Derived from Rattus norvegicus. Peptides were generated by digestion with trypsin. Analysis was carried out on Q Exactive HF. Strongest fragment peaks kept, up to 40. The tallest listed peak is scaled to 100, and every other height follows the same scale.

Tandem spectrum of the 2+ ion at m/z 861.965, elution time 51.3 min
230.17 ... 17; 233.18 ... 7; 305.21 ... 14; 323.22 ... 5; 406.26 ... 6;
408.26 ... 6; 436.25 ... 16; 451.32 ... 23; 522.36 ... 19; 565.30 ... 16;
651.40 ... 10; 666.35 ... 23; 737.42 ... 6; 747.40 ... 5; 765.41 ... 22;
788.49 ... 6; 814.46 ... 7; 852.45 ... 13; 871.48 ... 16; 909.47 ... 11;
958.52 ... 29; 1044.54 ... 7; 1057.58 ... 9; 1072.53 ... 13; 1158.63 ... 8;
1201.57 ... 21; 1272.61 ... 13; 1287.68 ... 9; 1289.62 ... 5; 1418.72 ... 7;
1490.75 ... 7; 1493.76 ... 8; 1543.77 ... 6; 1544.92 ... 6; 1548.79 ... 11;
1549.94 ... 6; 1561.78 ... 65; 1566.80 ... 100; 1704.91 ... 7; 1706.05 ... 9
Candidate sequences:
1. [+304.2071]-METVSGYEAK[+304.2071] (99%)
Modified residues: a TMTpro tag on the N-terminus and a TMTpro tag on K10 | Formula: C63[13C]14H125N13[15N]4O24S | Calculated mass: 1721.9155 Da | Backbone bonds with an ion: 9 of 9 | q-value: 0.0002 | Protein: Ankyrin repeat domain 13 family, member D (Predicted) (Ankrd13d, A6HYX0) | Location: 257-266 | Protein's organism: Rattus norvegicus | Measured neutral mass: 1721.915 Da | Stretches of unproven order: none
Peak annotations:
whole tag: 305.21
a1: 408.26
b1: 436.25
y1: 451.32
y2: 522.36
b2: 565.30
y3: 651.40
b3: 666.35
a4: 737.42
b4-H2O: 747.40
b4: 765.41
y4: 814.46
b5: 852.45
y5: 871.48
b6: 909.47
y6: 958.52
a7: 1044.54
y7: 1057.58
b7: 1072.53
y8: 1158.63
b8: 1201.57
b9: 1272.61
y9: 1287.68